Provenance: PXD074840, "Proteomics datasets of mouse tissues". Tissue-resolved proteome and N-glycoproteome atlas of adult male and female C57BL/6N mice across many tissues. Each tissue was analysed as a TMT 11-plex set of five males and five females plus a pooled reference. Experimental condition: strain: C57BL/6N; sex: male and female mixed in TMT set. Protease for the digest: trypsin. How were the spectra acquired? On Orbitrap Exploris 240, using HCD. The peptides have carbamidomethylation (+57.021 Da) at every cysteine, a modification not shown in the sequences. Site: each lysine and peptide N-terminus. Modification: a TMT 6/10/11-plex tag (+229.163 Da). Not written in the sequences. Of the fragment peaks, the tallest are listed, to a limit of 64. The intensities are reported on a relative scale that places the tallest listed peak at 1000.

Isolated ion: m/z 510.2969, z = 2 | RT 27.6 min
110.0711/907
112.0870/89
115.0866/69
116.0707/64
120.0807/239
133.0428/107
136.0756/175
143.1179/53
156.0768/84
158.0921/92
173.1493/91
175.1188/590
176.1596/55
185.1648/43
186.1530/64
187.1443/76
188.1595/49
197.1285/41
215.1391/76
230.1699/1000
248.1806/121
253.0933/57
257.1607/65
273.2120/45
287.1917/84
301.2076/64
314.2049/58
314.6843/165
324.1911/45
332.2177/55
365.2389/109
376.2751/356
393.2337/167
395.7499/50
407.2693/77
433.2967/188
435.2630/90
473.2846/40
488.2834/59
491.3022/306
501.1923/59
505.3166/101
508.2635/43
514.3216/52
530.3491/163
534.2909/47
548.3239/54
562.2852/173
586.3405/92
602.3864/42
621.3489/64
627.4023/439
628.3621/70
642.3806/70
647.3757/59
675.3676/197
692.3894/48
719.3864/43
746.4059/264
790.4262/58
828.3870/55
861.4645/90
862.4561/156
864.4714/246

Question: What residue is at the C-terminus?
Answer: That is arginine (R).

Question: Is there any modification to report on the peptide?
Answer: Negative.

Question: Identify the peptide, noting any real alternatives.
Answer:
1) ACTIAVR - 0.98

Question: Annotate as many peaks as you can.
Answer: 112.0870 immonium R-17; 133.0428 immonium C(cam); 158.0921 y1-17; 175.1188 y1; 230.1699 intact tag; 257.1607 y2-17; 273.2120 a1; 301.2076 b1; 534.2909 a3; 562.2852 b3; 647.3757 a4; 675.3676 b4; 719.3864 y6; 746.4059 b5